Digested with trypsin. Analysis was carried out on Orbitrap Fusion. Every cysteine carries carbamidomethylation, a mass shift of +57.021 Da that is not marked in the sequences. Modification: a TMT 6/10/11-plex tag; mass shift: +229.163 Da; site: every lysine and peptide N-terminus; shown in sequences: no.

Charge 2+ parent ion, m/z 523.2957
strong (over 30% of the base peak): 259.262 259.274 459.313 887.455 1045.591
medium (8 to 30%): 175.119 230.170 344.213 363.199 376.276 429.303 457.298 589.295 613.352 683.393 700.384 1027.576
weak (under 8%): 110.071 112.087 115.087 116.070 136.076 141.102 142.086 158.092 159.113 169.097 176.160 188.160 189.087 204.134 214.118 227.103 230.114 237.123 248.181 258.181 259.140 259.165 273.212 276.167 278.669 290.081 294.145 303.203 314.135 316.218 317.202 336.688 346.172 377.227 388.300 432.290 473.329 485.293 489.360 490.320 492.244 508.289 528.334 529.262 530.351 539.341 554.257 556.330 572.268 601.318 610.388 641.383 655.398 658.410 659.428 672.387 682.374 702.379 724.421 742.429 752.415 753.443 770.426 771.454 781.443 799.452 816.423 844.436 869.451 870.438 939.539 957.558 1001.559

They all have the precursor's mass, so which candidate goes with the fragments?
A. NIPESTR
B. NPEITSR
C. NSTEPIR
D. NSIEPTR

A fits best.

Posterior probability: 99%
Explained peaks:
ion	m/z
parent	1045.591
b(2)	457.298
intact tag	230.170
b(1)	344.213
y(5)	589.295
b(4)	683.393
y(1)	175.119
a(2)	429.303
y(3)	363.199
y(5)-NH3	572.268
y(6)	702.379
b(5)	770.426
y(1)-NH3	158.092
a(4)	655.398
a(1)	316.218
internal-PES	314.135
y(2)-NH3	259.140
b(5)-H2O	752.415
y(3)-NH3	346.172
y(2)	276.167
a(5)	742.429
imm(R-NH3)	112.087
y(4)	492.244